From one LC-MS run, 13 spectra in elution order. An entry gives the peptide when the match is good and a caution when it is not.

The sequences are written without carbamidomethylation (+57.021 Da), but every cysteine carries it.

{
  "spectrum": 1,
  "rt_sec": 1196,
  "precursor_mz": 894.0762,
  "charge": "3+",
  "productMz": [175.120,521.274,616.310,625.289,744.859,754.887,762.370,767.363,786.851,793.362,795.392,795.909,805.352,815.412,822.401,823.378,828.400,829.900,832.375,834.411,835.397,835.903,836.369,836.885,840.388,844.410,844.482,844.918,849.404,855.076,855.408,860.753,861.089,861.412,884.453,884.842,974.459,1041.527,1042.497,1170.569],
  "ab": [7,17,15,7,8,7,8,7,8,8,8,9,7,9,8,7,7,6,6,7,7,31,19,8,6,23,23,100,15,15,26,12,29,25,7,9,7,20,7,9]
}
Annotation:
m/z 175.120: y1+
m/z 616.310: y5+
m/z 1041.527: y9+
m/z 521.274: y9++
m/z 1170.569: y10+
m/z 754.887: y14++
m/z 861.089: prec-H3PO4+++
Best hit: S(+79.97)PLKESCDSSPGLAEPEAKPQESR isolated at M+1
Reliability: low
Lower-ranked matches: SPLKESCDSS(+79.97)PGLAEPEAKPQESR isolated at M+1 - very low
Positional isomers that this scan does not fully resolve.

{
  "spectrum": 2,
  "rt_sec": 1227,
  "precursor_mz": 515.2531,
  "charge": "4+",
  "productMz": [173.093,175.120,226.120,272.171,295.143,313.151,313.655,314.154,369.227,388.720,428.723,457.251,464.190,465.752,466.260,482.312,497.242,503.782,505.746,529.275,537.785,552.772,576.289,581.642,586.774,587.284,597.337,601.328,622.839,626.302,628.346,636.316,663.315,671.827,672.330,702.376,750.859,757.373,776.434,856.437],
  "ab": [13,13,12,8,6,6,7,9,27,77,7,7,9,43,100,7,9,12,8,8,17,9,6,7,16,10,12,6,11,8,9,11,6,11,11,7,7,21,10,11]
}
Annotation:
m/z 175.120: y1+
m/z 776.434: y6+
m/z 388.720: y6++
m/z 586.774: y9++
m/z 671.827: y11++
m/z 750.859: y13++
m/z 537.785: y9-H3PO4++
m/z 622.839: y11-H3PO4++
m/z 663.315: y11-NH3++
m/z 314.154: b3-H2O+
m/z 626.302: b6-H2O+
m/z 295.143: internal-PQS-H2O
m/z 313.151: internal-PQS
m/z 672.330: y11++ iso1
Best hit: LSMPQSAAVNTT(+79.97)PPHNRR isolated at M+1
Reliability: low
Lower-ranked matches: LSMPQSAAVNT(+79.97)TPPHNRR isolated at M+1 - very low
Positional isomers that this scan does not fully resolve.
Protein: Ral GTPase-activating protein subunit beta (Ralgapb, Q8BQZ4)

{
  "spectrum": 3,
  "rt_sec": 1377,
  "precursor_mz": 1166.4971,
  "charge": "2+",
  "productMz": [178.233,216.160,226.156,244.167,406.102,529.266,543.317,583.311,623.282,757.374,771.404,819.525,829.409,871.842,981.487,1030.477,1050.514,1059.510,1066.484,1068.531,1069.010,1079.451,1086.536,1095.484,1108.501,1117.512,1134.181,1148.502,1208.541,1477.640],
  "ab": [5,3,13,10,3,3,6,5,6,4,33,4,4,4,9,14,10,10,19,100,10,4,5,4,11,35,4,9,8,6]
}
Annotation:
m/z 244.167: y2+
m/z 623.282: y5+
m/z 529.266: b5+
m/z 757.374: b7+
m/z 226.156: y2-H2O+
Best hit: SSPKEEVASEPEEAAS(+79.97)PTT(+79.97)PK isolated at M+1
Reliability: very low
Lower-ranked matches: SSPKEEVAS(+79.97)EPEEAAS(+79.97)PTTPK isolated at M+1 - very low; SSPKEEVAS(+79.97)EPEEAASPTT(+79.97)PK isolated at M+1 - very low
Positional isomers that this scan does not fully resolve.

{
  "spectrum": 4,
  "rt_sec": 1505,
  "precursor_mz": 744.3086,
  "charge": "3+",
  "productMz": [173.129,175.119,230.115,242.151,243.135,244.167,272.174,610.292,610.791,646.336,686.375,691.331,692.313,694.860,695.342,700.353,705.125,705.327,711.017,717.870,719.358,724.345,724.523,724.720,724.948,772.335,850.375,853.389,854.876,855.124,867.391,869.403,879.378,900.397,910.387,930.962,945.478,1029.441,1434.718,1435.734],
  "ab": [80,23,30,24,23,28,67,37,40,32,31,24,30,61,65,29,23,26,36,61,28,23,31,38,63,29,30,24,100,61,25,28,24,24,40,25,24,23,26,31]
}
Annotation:
m/z 175.119: y1+
m/z 900.397: y7+
m/z 692.313: y12++
m/z 772.335: y13++
m/z 243.135: b2+
Best hit: ELFT(+79.97)DCGPLESSSLCDYR isolated at M+2
Reliability: very low
Lower-ranked matches: ELFTDCGPLES(+79.97)SSLCDYR isolated at M+2 - very low
Positional isomers that this scan does not fully resolve.

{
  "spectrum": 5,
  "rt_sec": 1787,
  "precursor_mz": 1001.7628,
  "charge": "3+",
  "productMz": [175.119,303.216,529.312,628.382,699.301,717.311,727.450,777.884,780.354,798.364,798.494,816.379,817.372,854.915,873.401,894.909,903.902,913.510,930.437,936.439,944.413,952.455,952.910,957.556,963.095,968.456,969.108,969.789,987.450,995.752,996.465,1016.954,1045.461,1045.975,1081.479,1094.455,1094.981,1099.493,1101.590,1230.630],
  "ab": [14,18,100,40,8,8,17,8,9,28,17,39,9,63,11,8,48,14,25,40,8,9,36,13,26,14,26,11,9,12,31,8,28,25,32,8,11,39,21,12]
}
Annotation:
m/z 175.119: y1+
m/z 303.216: y2+
m/z 529.312: y4+
m/z 628.382: y5+
m/z 727.450: y6+
m/z 798.494: y7+
m/z 913.510: y8+
m/z 1101.590: y10+
m/z 1230.630: y11+
m/z 1094.455: y20++
m/z 717.311: b7+
m/z 816.379: b8+
m/z 873.401: b9+
m/z 1099.493: b11+
m/z 903.902: y17-H3PO4++
m/z 1016.954: y19-H3PO4++
m/z 1045.461: y20-H3PO4++
m/z 1094.981: y21-H3PO4++
m/z 699.301: b7-H2O+
m/z 798.364: b8-H2O+
m/z 952.455: b10-H2O+
m/z 1081.479: b11-H2O+
m/z 969.108: prec-H3PO4+++
m/z 995.752: prec-H2O+++
Best hit: EN(+0.98)GKSEAVGPEPGS(+79.97)S(+79.97)GEETSDAVVPEKR
Reliability: high
Lower-ranked matches: none found
Modifications: deamidation on N2, phosphorylation on S14 and phosphorylation on S15 | Intensity explained: 63% | Order not fixed by the main ion series: E1-A7, P10-E11, P12-E17, T19-S20, P25-E26

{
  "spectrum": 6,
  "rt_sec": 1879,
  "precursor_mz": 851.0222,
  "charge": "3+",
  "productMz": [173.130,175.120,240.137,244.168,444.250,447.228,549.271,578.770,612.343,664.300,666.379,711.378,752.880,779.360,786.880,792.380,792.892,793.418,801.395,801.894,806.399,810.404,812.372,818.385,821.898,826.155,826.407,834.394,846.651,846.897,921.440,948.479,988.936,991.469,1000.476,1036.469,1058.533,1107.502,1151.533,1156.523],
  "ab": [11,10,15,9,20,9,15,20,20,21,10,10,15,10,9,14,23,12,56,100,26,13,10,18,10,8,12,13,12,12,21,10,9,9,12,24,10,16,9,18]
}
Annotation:
m/z 175.120: y1+
m/z 549.271: y5+
m/z 664.300: y6+
m/z 921.440: y9+
m/z 1036.469: y10+
m/z 1107.502: y11+
m/z 1000.476: b9-H3PO4+
Best hit: T(+79.97)CEGRLSVDSQEADSGLDSGTER isolated at M+2
Reliability: low
Lower-ranked matches: TCEGRLS(+79.97)VDSQEADSGLDSGTER isolated at M+2 - very low; TCEGRLS(+79.97)VDSQ(+0.98)EADSGLDSGTER isolated at M+1 - very low
Protein: Rho guanine nucleotide exchange factor 11 (Arhgef11, Q68FM7)

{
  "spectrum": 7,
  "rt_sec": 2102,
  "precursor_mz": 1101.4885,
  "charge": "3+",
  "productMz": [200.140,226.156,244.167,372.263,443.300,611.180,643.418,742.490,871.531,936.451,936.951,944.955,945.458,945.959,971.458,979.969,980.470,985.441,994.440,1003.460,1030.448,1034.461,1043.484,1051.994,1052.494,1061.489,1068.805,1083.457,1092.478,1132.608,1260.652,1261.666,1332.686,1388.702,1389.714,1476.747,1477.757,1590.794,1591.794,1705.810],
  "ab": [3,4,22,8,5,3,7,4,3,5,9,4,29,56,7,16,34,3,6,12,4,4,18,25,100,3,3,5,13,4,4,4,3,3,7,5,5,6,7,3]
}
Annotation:
m/z 244.167: y2+
m/z 372.263: y3+
m/z 443.300: y4+
m/z 643.418: y6+
m/z 742.490: y7+
m/z 871.531: y8+
m/z 1260.652: y11+
m/z 1388.702: y13+
m/z 1590.794: y15+
m/z 1705.810: y16+
m/z 945.458: y18++
m/z 226.156: y2-H2O+
m/z 936.451: y18-H2O++
m/z 979.969: y19-H2O++
m/z 1051.994: y21-H2O++
m/z 936.951: y18-H2O++ iso1
m/z 945.959: y18++ iso1
m/z 980.470: y19-H2O++ iso1
m/z 1261.666: y11+ iso1
m/z 1591.794: y15+ iso1
Best hit: QEEETM(+15.99)DFRSGSPSDN(+0.98)SGAEEMEVSLAKPK
Reliability: very low
Lower-ranked matches: none found

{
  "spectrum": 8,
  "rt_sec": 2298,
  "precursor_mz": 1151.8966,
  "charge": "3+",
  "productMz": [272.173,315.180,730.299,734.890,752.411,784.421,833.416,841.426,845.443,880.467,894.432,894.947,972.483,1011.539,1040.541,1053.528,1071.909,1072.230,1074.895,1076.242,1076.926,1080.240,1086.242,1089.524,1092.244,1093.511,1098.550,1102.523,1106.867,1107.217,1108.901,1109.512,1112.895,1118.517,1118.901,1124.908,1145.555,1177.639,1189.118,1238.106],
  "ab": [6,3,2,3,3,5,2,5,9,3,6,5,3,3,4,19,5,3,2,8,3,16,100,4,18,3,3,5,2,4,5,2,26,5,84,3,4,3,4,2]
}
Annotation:
m/z 272.173: y2+
m/z 1109.512: y10+
m/z 894.432: y18++
m/z 972.483: y20++
m/z 1089.524: y22++
m/z 1238.106: y25++
m/z 315.180: b3+
m/z 833.416: b16++
m/z 1011.539: y10-H3PO4+
m/z 845.443: y18-H3PO4++
m/z 1040.541: y22-H3PO4++
m/z 1189.118: y25-H3PO4++
m/z 752.411: b8-H3PO4+
m/z 880.467: b9-H3PO4+
m/z 1177.639: b12-H3PO4+
m/z 734.890: b15-H3PO4++
m/z 784.421: b16-H3PO4++
m/z 1118.901: prec-H3PO4+++
m/z 1145.555: prec-H2O+++
Best hit: ASRPLSAS(+79.97)QPSLPHGVPAPSPAASARPASSST(+79.97)PR isolated at M+1
Reliability: very low
Lower-ranked matches: ASRPLS(+79.97)ASQPSLPHGVPAPSPAASARPASSST(+79.97)PR isolated at M+1 - very low; ASRPLSAS(+79.97)QPSLPHGVPAPSPAASARPASS(+79.97)STPR isolated at M+1 - very low; ASRPLS(+79.97)ASQPSLPHGVPAPSPAASARPASS(+79.97)STPR isolated at M+1 - very low
Positional isomers that this scan does not fully resolve.

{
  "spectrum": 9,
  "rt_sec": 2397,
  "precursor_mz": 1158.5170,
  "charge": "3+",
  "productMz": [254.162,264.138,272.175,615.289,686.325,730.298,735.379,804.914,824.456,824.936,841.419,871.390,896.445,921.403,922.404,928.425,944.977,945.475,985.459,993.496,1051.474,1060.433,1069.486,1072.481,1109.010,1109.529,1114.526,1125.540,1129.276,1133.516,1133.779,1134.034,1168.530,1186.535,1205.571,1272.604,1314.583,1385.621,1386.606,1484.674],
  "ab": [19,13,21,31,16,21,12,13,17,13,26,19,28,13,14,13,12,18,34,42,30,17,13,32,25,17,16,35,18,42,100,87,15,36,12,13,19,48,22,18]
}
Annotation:
m/z 615.289: y7+
m/z 686.325: y8+
m/z 928.425: y12+
m/z 985.459: y13+
m/z 1072.481: y14+
m/z 1186.535: y15+
m/z 1314.583: y16+
m/z 1385.621: y17+
m/z 1484.674: y18+
m/z 896.445: y21++
m/z 944.977: y22++
m/z 993.496: y23++
m/z 945.475: y22++ iso1
Best hit: YY(+79.97)SEGESAGGGSSSSPPPPLVAQNSGGGGAAGGGPGDR isolated at M+2
Reliability: low
Lower-ranked matches: YYS(+79.97)EGESAGGGSSSSPPPPLVAQNSGGGGAAGGGPGDR isolated at M+2 - very low; YYSEGES(+79.97)AGGGSSSSPPPPLVAQNSGGGGAAGGGPGDR isolated at M+2 - very low; YYSEGESAGGGSSSS(+79.97)PPPPLVAQNSGGGGAAGGGPGDR isolated at M+2 - very low
Positional isomers that this scan does not fully resolve.

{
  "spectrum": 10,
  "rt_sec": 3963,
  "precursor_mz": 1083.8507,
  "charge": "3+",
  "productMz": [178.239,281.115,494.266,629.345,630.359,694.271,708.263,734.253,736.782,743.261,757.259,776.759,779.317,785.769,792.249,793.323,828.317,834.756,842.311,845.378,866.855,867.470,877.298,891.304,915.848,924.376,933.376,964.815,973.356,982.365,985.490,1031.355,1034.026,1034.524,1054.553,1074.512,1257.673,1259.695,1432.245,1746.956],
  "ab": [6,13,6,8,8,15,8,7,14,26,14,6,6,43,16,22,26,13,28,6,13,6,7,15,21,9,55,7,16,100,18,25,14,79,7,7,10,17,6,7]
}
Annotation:
m/z 494.266: y4+
m/z 630.359: y11++
m/z 1746.956: y16+
m/z 845.378: b8+
Best hit: M(+15.99)EDPGSVLSTACGT(+79.97)PGYVAPEVLAQKPYSK isolated at M+1
Reliability: low
Lower-ranked matches: M(+15.99)EDPGSVLS(+79.97)TACGTPGYVAPEVLAQKPYSK isolated at M+1 - very low; M(+15.99)EDPGSVLST(+79.97)ACGTPGYVAPEVLAQKPYSK isolated at M+1 - very low
Positional isomers that this scan does not fully resolve.

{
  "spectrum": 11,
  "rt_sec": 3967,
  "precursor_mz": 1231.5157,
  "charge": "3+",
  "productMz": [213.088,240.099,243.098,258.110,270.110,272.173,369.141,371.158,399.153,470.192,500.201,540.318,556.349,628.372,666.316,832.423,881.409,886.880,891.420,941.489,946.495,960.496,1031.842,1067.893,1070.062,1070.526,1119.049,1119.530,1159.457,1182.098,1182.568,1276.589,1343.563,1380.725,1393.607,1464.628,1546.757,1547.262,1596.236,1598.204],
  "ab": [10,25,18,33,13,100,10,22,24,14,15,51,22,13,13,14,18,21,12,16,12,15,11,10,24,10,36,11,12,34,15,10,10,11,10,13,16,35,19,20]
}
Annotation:
m/z 272.173: y2+
m/z 213.088: b2+
m/z 270.110: b3+
m/z 399.153: b4+
m/z 666.316: b7+
m/z 371.158: a4+
Best hit: DPGEPAVLEGPTLPCCYGRGEEESEEDS(+79.97)YDPR isolated at M+2
Reliability: very low
Lower-ranked matches: DPGEPAVLEGPTLPCCYGRGEEES(+79.97)EEDSYDPR isolated at M+2 - very low
Positional isomers that this scan does not fully resolve.

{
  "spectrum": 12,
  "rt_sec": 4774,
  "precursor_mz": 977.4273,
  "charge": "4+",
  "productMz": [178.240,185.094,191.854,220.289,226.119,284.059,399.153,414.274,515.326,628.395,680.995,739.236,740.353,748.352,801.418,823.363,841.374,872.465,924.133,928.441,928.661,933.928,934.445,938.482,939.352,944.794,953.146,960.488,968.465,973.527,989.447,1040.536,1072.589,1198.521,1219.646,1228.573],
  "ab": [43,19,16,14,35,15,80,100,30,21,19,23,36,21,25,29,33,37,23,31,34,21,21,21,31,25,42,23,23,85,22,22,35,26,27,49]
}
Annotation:
m/z 414.274: y4+
m/z 515.326: y5+
m/z 628.395: y6+
m/z 872.465: y8+
m/z 973.527: y9+
m/z 1072.589: y10+
m/z 1219.646: y11+
m/z 1228.573: y21++
m/z 739.236: b6+
m/z 939.352: b8+
m/z 841.374: b8-H3PO4+
m/z 399.153: internal-PGED
Best hit: QNS(+79.97)EEASLPGEDIVEDNKSCN(+0.98)CEFVTEDLTPGLK isolated at M+1
Reliability: low
Lower-ranked matches: QNS(+79.97)EEASLPGEDIVEDN(+0.98)KSCNCEFVTEDLTPGLK isolated at M+1 - very low; QNS(+79.97)EEASLPGEDIVEDNKSCNCEFVTEDLTPGLK isolated at M+2 - very low; QNSEEAS(+79.97)LPGEDIVEDNKSCNCEFVTEDLTPGLK isolated at M+2 - very low
Protein: Potassium voltage-gated channel subfamily KQT member 2 (Kcnq2, Q9Z351)

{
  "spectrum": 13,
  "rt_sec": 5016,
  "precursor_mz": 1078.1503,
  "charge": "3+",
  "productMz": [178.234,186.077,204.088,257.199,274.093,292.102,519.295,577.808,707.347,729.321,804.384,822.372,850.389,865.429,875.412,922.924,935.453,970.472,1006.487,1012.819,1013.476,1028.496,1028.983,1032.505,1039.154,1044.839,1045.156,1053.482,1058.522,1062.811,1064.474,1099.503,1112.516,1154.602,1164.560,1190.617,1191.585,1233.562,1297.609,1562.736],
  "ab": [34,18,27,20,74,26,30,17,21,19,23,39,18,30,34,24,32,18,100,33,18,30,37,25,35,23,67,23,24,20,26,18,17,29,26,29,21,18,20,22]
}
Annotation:
m/z 707.347: y6+
m/z 822.372: y7+
m/z 935.453: y8+
m/z 1006.487: y9+
m/z 1190.617: y11+
m/z 1562.736: y14+
m/z 257.199: b2+
m/z 865.429: y16-NH3++
m/z 729.321: b14-H3PO4++
m/z 850.389: b16-H3PO4++
m/z 1099.503: b21-H3PO4++
Best hit: KKSEPS(+79.97)S(+79.97)PDHGSSAIEQDLAALDAEMTQK isolated at M+2
Reliability: very low
Lower-ranked matches: KKS(+79.97)EPSS(+79.97)PDHGSSAIEQDLAALDAEMTQK isolated at M+2 - very low; KKSEPSS(+79.97)PDHGS(+79.97)SAIEQDLAALDAEMTQK isolated at M+2 - very low; KKSEPSS(+79.97)PDHGSS(+79.97)AIEQDLAALDAEMTQK isolated at M+2 - very low
Positional isomers that this scan does not fully resolve.

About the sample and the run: The sample was sourced from Mus musculus. The sample: strain: C57; material: sensorimotor cortex homogenate; treatment: alpha-synuclein preformed fibrils; time: 3 months post-injection; extract: phosphopeptide enrichment (PolyMAC). The proteins were cleaved with trypsin. The measurements used Orbitrap Fusion Lumos as the mass spectrometer and HCD for fragmentation.